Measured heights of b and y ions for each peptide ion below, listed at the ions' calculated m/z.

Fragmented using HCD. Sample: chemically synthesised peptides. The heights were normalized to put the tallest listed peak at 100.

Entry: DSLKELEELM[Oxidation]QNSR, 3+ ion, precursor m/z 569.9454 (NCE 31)
175.12 (25) (y1)
203.07 (11) (b2)
262.15 (11) (y2)
316.15 (4) (b3)
326.15 (23) (y5++)
343.69 (1) (b6++)
376.19 (38) (y3)
382.69 (15) (y6++)
408.21 (6) (b7++)
444.25 (6) (b4)
472.73 (11) (b8++)
504.25 (100) (y4)
573.29 (15) (b5)
651.29 (87) (y5)
686.37 (22) (b6)
696.84 (7) (y11++)
764.37 (19) (y6)
796.90 (5) (y13++)
815.41 (33) (b7)
893.41 (14) (y7)
944.46 (46) (b8)
1057.54 (10) (b9)

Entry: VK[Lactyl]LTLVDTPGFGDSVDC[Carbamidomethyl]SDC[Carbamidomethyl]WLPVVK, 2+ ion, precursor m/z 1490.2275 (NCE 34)
147.11 (14) (y1)
246.18 (22) (y2)
300.19 (100) (b2)
413.28 (38) (b3)
442.30 (89) (y4)
514.32 (34) (b4)
555.39 (18) (y5)
627.41 (17) (b5)

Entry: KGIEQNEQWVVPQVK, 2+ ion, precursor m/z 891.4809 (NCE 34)
147.11 (13) (y1)
186.12 (2) (b2)
246.18 (21) (y2)
299.21 (4) (b3)
374.24 (6) (y3)
400.20 (1) (b7++)
428.25 (4) (b4)
464.23 (2) (b8++)
471.29 (100) (y4)
556.31 (4) (b5)
557.27 (4) (b9++)
570.36 (11) (y5)
606.80 (1) (b10++)
669.43 (3) (y6)
670.35 (3) (b6)
799.39 (6) (b7)
827.43 (2) (y14++)
855.51 (3) (y7)
927.45 (18) (b8)
1112.61 (2) (y9)
1113.53 (13) (b9)
1212.60 (17) (b10)
1311.67 (19) (b11)